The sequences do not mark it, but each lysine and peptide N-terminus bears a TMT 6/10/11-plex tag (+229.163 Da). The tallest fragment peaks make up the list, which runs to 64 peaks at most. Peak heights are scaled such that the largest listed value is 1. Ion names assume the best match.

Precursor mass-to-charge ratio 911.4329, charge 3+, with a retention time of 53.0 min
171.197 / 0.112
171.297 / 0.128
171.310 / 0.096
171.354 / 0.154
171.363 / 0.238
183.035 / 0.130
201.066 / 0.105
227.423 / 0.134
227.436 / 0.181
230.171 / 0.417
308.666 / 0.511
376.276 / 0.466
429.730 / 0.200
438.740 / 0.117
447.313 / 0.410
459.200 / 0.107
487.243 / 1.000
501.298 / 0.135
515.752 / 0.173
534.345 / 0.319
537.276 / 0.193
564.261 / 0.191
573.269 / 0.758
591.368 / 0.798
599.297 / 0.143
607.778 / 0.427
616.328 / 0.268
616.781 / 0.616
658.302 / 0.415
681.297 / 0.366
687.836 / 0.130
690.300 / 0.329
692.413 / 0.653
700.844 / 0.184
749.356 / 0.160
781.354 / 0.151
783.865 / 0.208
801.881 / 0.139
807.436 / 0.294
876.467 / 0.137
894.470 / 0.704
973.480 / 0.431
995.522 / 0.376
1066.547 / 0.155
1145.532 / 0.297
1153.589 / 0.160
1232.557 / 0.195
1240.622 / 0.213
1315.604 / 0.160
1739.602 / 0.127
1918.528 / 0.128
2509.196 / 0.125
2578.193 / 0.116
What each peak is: y1 (376.276); y2 (447.313); y3 (534.345); y4 (591.368); y5 (692.413); y6 (807.436); y7 (894.470); y8 (995.522); y9 (1066.547); y10 (1153.589); y11 (1240.622); b2 (501.298); b3 (616.328); b3++ (308.666); b5++ (429.730); b6 (973.480); b6++ (487.243); b7++ (515.752); b8 (1145.532); b8++ (573.269); b9 (1232.557); b9++ (616.781); b10++ (690.300); y7-H2O (876.467); y7-H2O++ (438.740); b3-NH3 (599.297); b8-H2O++ (564.261); b9-H2O++ (607.778); b10-CH4SO (1315.604); b10-H2O++ (681.297); b12-H2O++ (781.354); cleaved tag (230.171)
Peptide candidates:
#1 RDDIEDGDSM[+15.9949]ISSATSDTGSAK | 0.99
Mods: oxidation on M10 | Precursor mass error: -3.3 ppm | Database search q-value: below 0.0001 | From protein: Protein polybromo-1 (PBRM1, Q86U86) | Position in protein: 490-511 | Protein's organism: Homo sapiens | Order taken from the database: R1-D2, I4-E5

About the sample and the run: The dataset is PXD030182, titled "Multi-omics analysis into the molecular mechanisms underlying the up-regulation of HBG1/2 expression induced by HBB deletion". Origin (species): Homo sapiens. Sample details: strain: HUDEP2; material: cells; mixed conditions: wild type and HBB knockout. Digestion enzyme: trypsin. Instrument used: LTQ Orbitrap. Fragmentation used: HCD.